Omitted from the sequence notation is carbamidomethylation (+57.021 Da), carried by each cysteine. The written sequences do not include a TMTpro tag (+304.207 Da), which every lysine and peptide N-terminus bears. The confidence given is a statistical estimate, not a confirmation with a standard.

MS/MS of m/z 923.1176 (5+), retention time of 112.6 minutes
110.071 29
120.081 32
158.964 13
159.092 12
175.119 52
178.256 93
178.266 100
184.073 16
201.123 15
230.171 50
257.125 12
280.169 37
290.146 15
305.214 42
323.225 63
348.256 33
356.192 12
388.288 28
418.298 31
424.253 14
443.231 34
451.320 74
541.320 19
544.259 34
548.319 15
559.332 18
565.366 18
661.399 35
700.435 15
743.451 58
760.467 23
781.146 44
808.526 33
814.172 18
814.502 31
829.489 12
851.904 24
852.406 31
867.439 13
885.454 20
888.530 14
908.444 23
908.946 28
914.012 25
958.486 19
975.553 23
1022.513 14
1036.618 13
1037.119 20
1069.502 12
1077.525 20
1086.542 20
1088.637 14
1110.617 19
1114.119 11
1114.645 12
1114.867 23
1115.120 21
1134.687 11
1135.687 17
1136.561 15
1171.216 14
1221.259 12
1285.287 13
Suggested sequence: LFLKKPTETQELVQQVLSLATQDSDNPDLRDR with an M+1 precursor, probability 40%; alternatively LFLKKPTETQELVQ(deam)QVLSLATQDSDNPDLRDR, probability 15%; alternatively LFLKKPTETQELVQQ(deam)VLSLATQDSDNPDLRDR, probability 15%; alternatively LFLKKPTETQ(deam)ELVQQVLSLATQDSDNPDLRDR, probability 10%
Protein's organism: Mus musculus
Precursor neutral mass: 4610.552 Da (M+1 peak)
Fragment ions, assuming the first:
743.451 b11+++
175.119 y1
781.146 b12+++
305.214 whole tag
280.169 y4++
544.259 y9++
443.231 y7++
120.081 imm. F
418.298 b1
814.502 b13+++ isotope
852.406 y15++ isotope
908.946 y16++ isotope
851.904 y15++
908.444 y16++
1077.525 y19-NH3++
885.454 y7
541.320 y4-H2O
559.332 y4
814.172 b13+++
565.366 b2
700.435 b10+++
290.146 y2
1171.216 b12++
867.439 y7-H2O
1069.502 y9-H2O
356.192 int VQQ

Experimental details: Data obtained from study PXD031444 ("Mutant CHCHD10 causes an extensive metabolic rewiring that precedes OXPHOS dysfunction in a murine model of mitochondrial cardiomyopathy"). Material from Mus musculus was analysed. Sample details: material: heart. Proteins were proteolysed with trypsin. MS instrument: Orbitrap Fusion Lumos | fragmentation: HCD.